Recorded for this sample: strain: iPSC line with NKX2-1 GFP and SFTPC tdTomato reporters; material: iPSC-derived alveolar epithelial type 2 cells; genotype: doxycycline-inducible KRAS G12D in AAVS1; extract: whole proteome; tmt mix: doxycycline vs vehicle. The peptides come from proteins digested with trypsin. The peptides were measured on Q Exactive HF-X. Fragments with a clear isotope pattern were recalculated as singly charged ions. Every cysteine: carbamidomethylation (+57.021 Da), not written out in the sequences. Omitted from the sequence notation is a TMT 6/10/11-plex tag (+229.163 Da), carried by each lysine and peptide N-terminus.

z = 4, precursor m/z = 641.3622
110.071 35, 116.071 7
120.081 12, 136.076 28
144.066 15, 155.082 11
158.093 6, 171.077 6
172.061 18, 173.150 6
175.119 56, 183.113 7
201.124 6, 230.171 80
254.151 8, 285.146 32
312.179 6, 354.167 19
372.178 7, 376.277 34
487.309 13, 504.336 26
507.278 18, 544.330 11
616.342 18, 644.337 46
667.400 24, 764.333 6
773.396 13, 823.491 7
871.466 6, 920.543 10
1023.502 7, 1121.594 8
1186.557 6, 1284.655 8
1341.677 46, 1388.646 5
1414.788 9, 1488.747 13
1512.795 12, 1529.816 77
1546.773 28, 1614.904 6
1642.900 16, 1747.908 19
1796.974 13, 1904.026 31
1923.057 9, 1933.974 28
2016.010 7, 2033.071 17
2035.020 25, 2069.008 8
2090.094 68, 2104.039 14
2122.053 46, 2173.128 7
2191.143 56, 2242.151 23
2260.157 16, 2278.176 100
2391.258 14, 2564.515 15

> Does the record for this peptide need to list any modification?
None to report.

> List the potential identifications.
YNHINAKDDLPGVYQK (99%)

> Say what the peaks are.
Imm-H: 110.071
Imm-Y: 136.076
whole tag: 230.171
PGV internal: 254.151
y1+: 376.277
y2-NH3+: 487.309
y2+: 504.336
b2+: 507.278
AKD internal: 544.330
a3+: 616.342
b3+: 644.337
y3+: 667.400
y5+: 823.491
b5+: 871.466
y6+: 920.543
b8+: 1414.788
b9-NH3+: 1512.795
b9+: 1529.816
a10+: 1614.904
b10+: 1642.900
b12+: 1796.974